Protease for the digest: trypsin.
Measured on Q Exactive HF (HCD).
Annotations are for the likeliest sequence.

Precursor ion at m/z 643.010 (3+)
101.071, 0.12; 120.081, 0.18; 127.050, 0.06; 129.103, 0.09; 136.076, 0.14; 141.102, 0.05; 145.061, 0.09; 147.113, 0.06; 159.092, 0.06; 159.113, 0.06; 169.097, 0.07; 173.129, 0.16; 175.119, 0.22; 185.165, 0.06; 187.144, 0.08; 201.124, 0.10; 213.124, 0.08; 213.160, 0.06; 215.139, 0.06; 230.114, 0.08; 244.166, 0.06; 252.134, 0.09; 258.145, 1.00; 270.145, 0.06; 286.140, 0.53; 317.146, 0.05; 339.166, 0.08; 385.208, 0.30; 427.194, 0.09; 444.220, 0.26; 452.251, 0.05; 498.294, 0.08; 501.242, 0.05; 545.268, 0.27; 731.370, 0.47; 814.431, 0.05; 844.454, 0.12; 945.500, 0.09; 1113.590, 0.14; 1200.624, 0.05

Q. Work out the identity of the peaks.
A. 175.12 y(1) +R, 444.22 y(4) +PGD, 545.27 y(5) +T, 731.37 y(7) +SV, 844.45 y(8) +L, 945.50 y(9) +T, 1113.59 y(11) +PA, 1200.62 y(12) +S, 286.14 b(3) +GDI, 385.21 b(4) +V, 498.29 b(5) +L, 814.43 b(8) +TQS, 427.19 y(4)-NH3, 145.06 a(2), 258.15 a(3), 141.10 int(PA-CO), 169.10 int(PA), 173.13 int(LS-CO), 185.17 int(IV-CO), 187.14 int(LT-CO), 201.12 int(LS), 213.16 int(IV), 215.14 int(LT), 230.11 int(TQ), 252.13 int(PAT-H2O), 270.15 int(PAT), 317.15 int(TQS), 101.07 immonium Q

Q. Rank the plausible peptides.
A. GDIVLTQSPATLSVTPGDR (99%)

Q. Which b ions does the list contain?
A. b3, b4, b5 and b8.

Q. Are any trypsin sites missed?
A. None.